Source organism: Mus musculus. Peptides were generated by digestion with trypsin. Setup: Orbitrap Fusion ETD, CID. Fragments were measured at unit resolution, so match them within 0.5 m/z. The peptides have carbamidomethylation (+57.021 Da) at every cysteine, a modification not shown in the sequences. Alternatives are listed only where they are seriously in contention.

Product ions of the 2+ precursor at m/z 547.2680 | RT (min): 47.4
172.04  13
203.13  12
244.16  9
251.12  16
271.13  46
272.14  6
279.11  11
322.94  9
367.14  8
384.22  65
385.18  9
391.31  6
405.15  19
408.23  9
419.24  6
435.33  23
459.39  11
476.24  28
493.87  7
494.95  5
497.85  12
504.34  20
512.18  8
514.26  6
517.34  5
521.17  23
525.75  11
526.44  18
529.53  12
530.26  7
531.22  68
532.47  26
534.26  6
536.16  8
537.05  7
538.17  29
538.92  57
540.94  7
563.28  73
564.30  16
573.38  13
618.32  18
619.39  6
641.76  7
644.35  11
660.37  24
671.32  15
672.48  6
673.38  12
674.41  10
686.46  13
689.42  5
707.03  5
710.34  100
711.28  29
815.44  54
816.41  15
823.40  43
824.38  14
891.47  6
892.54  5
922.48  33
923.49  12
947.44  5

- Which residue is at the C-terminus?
  Residue: arginine (R).

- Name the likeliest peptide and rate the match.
  [+43.0058]-QVLFSADDR
Estimated confidence: probable, 90%

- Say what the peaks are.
  710.34 [y6]; 563.28 [y5]; 531.22 [b4]; 384.22 [b3]; 271.13 [b2]; 823.40 [y7]; 922.48 [y8]; 538.17 [p-H2O^2]; 711.28 [y6 13C]; 476.24 [y4]; 405.15 [y3]; 618.32 [b5]; 564.30 [y5 13C]; 671.32 [b6-H2O]; 824.38 [y7 13C]; 172.04 [b1]; 923.49 [y8 13C]; 385.18 [b3 13C]; 367.14 [b3-NH3]; 619.39 [b5 13C]; 891.47 [a8]; 514.26 [b4-NH3]; 689.42 [b6]

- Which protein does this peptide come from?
  Fructose-bisphosphate aldolase C (Aldoc, P05063), residues 61 to 69.

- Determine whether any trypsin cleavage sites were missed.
  Missed sites: 0.

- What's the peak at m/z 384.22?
  You are looking at b3 at m/z 384.22, which corresponds to the first 3 residues (QVL), charge 1+.

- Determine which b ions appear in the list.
  b1, b2, b3, b4, b5 and b6.